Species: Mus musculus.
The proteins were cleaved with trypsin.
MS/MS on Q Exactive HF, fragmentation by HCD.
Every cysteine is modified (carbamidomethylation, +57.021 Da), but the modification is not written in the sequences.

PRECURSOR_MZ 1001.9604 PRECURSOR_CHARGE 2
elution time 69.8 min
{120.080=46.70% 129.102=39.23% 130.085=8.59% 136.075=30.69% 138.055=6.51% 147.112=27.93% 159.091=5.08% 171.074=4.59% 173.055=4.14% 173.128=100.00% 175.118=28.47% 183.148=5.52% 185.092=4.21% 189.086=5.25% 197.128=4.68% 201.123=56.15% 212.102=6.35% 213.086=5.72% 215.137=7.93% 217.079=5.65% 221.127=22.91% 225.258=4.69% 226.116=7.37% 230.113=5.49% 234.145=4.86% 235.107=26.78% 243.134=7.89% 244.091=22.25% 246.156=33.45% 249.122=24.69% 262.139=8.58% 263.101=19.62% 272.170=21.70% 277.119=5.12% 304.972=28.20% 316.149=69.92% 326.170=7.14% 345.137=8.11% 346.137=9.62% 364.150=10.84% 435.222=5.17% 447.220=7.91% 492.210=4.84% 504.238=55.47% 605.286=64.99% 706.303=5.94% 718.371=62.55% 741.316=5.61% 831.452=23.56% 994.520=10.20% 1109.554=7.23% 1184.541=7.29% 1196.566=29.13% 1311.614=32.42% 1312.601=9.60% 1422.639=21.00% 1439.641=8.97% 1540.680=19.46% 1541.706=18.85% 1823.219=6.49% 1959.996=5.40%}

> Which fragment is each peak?
y1 (147.112), y2 (262.139), y4 (447.220), y5 (504.238), y6 (605.286), y7 (718.371), y8 (831.452), y9 (994.520), y10 (1109.554), y11 (1196.566), y12 (1311.614), y13 (1439.641), b2 (201.123), b3 (316.149), y1-H2O (129.102), y1-NH3 (130.085), y13-NH3 (1422.639), a2 (173.128), internal LT-H2O (197.128), internal TQ-H2O (212.102), internal LT (215.137), internal FT-CO (221.127), internal TQ (230.113), internal DF-CO (235.107), internal QD (244.091), internal FT (249.122), internal DF (263.101), internal TQD (345.137), internal DFT-H2O (346.137), internal DFT (364.150), internal DFTQ (492.210), imm(F) (120.080), imm(Y) (136.075)

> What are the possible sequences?
TVDFTQDSN[+0.9840]YLLTGGQDK
Chance of being right: 0.98

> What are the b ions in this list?
b2 and b3.

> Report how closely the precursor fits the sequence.
Since the calculated m/z is 1001.9656, the error works out to -5.2 ppm.